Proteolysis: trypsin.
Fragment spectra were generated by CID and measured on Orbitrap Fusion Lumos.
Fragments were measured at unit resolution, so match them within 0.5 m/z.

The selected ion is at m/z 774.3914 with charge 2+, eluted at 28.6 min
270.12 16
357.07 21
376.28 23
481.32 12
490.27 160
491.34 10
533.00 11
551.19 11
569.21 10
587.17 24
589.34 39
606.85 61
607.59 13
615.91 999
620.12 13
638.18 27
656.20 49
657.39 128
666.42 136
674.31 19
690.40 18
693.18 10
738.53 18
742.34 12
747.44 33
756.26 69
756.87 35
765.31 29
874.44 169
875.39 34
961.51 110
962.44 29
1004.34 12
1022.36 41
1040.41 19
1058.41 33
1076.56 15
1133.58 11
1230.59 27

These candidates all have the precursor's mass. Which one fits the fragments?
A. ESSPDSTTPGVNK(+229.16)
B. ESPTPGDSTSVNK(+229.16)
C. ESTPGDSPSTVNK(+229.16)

Option C, ESTPGDSPSTVNK(+229.16). Series b and y, matched ions: 5 for A, 7 for B and 15 for C.

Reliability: 99%
Fragment annotation:
y1 376.28
y2 490.27
y2 M+1 491.34
b6-H2O 569.21
b6 587.17
y3 589.34
y10-H2O++ 606.85
y10++ 615.91
b7-H2O 656.20
y11-H2O++ 657.39
y11++ 666.42
y4 690.40
precursor-H2O++ 765.31
y6 874.44
y6 M+1 875.39
y7 961.51
y7 M+1 962.44
b11-H2O 1040.41
b11 1058.41
y10 1230.59